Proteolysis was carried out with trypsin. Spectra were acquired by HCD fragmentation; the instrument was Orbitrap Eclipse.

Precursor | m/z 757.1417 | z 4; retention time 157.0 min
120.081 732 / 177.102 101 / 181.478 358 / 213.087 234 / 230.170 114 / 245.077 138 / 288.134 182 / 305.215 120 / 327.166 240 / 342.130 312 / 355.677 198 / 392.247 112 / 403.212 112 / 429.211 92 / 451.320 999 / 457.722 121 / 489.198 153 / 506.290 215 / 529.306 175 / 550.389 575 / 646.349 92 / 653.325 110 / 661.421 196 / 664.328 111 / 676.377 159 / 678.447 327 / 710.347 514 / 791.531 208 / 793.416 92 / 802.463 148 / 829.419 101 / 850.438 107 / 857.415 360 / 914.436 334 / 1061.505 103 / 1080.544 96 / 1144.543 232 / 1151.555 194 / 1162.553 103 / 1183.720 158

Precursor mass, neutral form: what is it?
Take the m/z, subtract 1.00728, multiply what remains by 4, and you get 3024.538 Da.

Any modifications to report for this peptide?
Yes, a TMTpro tag on the N-terminus, oxidation on M3 and a TMTpro tag on K22.

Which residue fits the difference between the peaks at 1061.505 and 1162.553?
Gap of 101.048 observed, consistent with residue mass 101.048 for threonine (T).

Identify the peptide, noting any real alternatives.
[TMTpro]-SNM[Oxidation]GFGFTIIGGDEPDEFLQVK[TMTpro]
ID confidence: secure, 99%

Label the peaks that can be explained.
mz,ion
120.081,Imm-F
213.087,int. PD
245.077,int. DE
305.215,cleaved tag
342.130,int. DEP
392.247,b1
451.320,y1
489.198,int. PDEF
506.290,b2
550.389,y2
646.349,b4-CH4SO
653.325,b3
661.421,y3-NH3
678.447,y3
710.347,b4
791.531,y4
793.416,b5-CH4SO
829.419,a5
850.438,b6-CH4SO
857.415,b5
914.436,b6
1061.505,b7
1144.543,b8-H2O
1162.553,b8

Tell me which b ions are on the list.
b1, b2, b3, b4, b5, b6, b7 and b8.

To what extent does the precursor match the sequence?
m/z (calc) = 757.1423; error = -0.8 ppm.

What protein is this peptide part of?
Membrane-associated guanylate kinase, WW and PDZ domain-containing protein 2 (MAGI2, Q86UL8, Homo sapiens), residues 432 to 453; number of other genes with the same peptide: 2.

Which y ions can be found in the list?
y1, y2, y3 and y4.